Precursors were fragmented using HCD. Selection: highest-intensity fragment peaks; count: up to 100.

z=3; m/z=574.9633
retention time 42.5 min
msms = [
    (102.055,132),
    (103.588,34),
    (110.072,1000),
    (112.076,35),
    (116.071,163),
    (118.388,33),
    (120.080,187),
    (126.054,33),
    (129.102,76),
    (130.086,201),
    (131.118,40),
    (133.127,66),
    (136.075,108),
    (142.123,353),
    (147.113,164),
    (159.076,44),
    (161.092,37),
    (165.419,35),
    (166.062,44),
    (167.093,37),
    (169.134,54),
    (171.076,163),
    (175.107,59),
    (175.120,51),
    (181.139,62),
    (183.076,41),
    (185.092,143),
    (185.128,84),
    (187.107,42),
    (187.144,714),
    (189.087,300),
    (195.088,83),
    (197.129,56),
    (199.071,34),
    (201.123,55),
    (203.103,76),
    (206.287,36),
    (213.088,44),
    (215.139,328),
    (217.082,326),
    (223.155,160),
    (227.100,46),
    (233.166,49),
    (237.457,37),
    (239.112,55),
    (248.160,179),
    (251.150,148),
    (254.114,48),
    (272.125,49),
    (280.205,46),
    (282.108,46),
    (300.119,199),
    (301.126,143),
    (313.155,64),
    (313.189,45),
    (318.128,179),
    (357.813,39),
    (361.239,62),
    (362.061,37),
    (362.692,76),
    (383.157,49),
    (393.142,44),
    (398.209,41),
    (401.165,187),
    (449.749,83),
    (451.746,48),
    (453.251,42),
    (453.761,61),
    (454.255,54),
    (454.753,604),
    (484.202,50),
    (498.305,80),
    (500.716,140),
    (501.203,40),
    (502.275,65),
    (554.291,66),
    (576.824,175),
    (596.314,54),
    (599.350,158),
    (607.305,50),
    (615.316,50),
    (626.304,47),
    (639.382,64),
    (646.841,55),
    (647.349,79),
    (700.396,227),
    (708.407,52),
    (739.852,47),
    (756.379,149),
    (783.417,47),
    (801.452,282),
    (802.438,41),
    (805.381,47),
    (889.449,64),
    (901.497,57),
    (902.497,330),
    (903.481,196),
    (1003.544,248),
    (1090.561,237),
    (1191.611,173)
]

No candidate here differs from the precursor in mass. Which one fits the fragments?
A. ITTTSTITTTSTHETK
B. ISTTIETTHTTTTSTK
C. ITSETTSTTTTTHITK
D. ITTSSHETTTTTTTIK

ITSETTSTTTTTHITK, choice C.

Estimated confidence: very high, 99%
Ion assignments:
m/z 147.113: y1
m/z 248.160: y2
m/z 361.239: y3
m/z 498.305: y4
m/z 599.350: y5
m/z 700.396: y6
m/z 801.452: y7
m/z 902.497: y8
m/z 451.746: y8++
m/z 1003.544: y9
m/z 502.275: y9++
m/z 1090.561: y10
m/z 1191.611: y11
m/z 596.314: y11++
m/z 646.841: y12++
m/z 215.139: b2
m/z 129.102: y1-H2O
m/z 130.086: y1-NH3
m/z 116.071: y2-NH3++
m/z 197.129: b2-H2O
m/z 187.144: a2
m/z 161.092: int(TS-CO)
m/z 171.076: int(TS-H2O)
m/z 175.107: int(TT-CO)
m/z 185.092: int(TT-H2O)
m/z 189.087: int(TS)
m/z 199.071: int(SE-H2O)
m/z 203.103: int(TT)
m/z 217.082: int(SE)
m/z 223.155: int(HI-CO)
m/z 239.112: int(TH)
m/z 251.150: int(HI)
m/z 300.119: int(TSE-H2O)
m/z 318.128: int(TSE)
m/z 102.055: imm. E
m/z 110.072: imm. H
m/z 647.349: y12++ iso1